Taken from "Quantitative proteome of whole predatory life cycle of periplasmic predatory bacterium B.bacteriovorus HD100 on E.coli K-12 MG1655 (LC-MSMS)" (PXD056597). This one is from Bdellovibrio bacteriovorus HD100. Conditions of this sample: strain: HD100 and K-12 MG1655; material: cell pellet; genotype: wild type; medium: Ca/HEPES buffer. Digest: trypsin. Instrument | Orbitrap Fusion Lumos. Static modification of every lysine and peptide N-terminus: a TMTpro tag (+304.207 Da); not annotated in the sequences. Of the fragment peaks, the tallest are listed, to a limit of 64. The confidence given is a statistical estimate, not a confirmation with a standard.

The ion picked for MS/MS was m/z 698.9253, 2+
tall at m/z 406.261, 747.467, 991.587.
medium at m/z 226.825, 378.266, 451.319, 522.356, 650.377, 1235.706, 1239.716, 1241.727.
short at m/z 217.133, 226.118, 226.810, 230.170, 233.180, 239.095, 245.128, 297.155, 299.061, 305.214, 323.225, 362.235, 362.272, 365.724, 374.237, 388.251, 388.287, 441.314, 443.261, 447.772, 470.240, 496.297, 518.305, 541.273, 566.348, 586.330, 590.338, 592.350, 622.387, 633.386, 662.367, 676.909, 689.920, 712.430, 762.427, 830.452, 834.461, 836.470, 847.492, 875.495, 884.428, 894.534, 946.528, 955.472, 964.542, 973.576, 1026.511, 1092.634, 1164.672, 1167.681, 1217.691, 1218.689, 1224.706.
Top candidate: TPFPQAK (probable, 95%)
Modified residues: only the fixed ones
Mass error: -0.8 ppm
Share of listed intensity explained: 67%
Cleavages seen: 5 of 6
Protein: Putative lipoprotein (Bd0296, Q6MR05)
Taxon: Bdellovibrio bacteriovorus
Neutral mass: 1395.836 Da
Stretches of unproven order: P4-Q5
Fragment matches: internal PF-CO at 217.133, internal PQ at 226.118, internal PF at 245.128, internal PQA at 297.155, tag ion at 305.214, y4-NH3²⁺ at 365.724, y4²⁺ at 374.237, a1 at 378.266, b1 at 406.261, y5²⁺ at 447.772, y1 at 451.319, internal PFPQ at 470.240, y6²⁺ at 496.297, y2 at 522.356, internal PFPQA at 541.273, a3 at 622.387, y3-NH3 at 633.386, b3 at 650.377, p-H2O²⁺ at 689.920, y4 at 747.467, a5 at 847.492, b5 at 875.495, y5 at 894.534, b6 at 946.528, y6 at 991.587